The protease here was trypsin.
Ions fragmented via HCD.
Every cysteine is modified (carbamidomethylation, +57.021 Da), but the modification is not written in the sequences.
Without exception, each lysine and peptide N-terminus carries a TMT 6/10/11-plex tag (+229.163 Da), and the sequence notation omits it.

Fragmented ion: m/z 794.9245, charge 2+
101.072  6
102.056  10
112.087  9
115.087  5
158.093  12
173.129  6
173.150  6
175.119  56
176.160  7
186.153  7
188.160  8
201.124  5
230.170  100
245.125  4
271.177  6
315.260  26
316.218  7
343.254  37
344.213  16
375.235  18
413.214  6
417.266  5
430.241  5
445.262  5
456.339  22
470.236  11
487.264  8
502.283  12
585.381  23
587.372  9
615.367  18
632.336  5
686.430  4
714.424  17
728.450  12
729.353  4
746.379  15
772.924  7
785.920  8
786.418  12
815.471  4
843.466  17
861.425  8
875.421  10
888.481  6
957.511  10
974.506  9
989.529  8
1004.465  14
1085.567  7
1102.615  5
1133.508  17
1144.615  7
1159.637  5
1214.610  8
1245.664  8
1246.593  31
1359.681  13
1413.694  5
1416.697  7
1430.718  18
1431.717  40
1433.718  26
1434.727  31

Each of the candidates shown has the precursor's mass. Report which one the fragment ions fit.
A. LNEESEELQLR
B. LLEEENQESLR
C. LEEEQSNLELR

Option B, LLEEENQESLR.

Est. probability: 99%
Ions assigned: imm(Q) at 101.072, imm(E) at 102.056, imm(R-NH3) at 112.087, y1-NH3 at 158.093, int SL-CO at 173.129, y1 at 175.119, int SL at 201.124, cleaved tag at 230.170, y2-NH3 at 271.177, a1 at 315.260, b1 at 343.254, y3 at 375.235, b2 at 456.339, b3 at 585.381, y5 at 632.336, a4 at 686.430, b4 at 714.424, y6-NH3 at 729.353, y6 at 746.379, prec-H2O²⁺ at 785.920, prec-H2O²⁺ M+1 at 786.418, a5 at 815.471, b5 at 843.466, y7 at 875.421, b6 at 957.511, y8 at 1004.465, b7 at 1085.567, y9 at 1133.508, b8 at 1214.610, y10 at 1246.593
Another precursor seems to contribute: NTGIICTIGPASR, 2+, precursor 794.94. Ions: y4 at 430.241, b2 at 445.262, y5 at 487.264, b3 at 502.283, b4 at 615.367, b5 at 728.450, y8 at 861.425, b6 at 888.481, y9 at 974.506, b7 at 989.529, b8 at 1102.615, y11 at 1144.615, b9 at 1159.637, y12 at 1245.664